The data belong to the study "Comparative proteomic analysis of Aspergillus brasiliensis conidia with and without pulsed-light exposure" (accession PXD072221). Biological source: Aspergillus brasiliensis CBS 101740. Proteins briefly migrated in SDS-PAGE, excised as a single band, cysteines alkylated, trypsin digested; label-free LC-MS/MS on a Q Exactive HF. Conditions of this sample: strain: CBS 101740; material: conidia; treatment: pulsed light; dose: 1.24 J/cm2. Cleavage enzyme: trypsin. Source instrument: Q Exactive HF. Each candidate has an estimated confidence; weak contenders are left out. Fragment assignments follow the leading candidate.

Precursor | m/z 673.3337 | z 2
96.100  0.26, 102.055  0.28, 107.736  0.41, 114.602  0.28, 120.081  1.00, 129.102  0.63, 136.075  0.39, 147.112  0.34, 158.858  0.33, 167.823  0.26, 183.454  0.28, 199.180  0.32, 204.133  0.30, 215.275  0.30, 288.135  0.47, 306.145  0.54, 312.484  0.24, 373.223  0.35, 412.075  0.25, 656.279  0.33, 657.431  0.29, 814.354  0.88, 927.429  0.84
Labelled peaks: 120.081 -> immonium F, 129.102 -> y(1)-H2O, 136.075 -> immonium Y, 147.112 -> y(1), 204.133 -> y(2), 288.135 -> b(3)-H2O, 306.145 -> b(3), 656.279 -> y(6), 814.354 -> y(8), 927.429 -> y(9)
Shortlist:
- FGTILASSSYDGK, almost certain
Mods: none; Formula: C60H92N14O21; Calculated monoisotopic mass: 1344.6561 Da; Matched intensity: 60%; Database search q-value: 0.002; Species: Aspergillus brasiliensis; Measured neutral mass: 1344.653 Da